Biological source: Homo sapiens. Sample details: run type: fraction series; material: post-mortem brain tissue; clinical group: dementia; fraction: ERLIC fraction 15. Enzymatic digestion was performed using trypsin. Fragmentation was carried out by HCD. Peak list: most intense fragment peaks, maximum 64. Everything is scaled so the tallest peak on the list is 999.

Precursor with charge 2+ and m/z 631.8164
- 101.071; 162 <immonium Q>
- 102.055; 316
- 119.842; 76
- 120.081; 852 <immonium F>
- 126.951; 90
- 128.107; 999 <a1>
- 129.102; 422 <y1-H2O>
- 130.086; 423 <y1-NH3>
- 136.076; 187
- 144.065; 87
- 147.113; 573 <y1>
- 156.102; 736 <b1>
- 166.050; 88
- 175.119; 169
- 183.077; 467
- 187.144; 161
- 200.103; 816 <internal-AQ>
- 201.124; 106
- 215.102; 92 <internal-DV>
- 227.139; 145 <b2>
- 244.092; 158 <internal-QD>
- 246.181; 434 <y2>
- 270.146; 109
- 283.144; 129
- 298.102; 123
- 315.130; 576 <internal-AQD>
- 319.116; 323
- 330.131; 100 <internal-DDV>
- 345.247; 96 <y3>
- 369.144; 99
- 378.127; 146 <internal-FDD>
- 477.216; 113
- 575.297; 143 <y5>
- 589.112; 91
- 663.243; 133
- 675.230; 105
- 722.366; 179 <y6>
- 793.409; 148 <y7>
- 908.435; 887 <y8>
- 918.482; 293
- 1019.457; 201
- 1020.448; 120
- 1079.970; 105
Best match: [Acetyl]-IAQDAFDDVVK
Confidence: firm
Elemental formula: C56H87N13O20; Monoisotopic mass: 1261.6190 Da; Precursor error: -0.6 ppm; Bond coverage: 9 of 10; Source protein: Formin-like protein 2 (FMNL2, Q96PY5); Protein positions: 946-956; Protein's organism: Homo sapiens; Observed mass: 1261.618 Da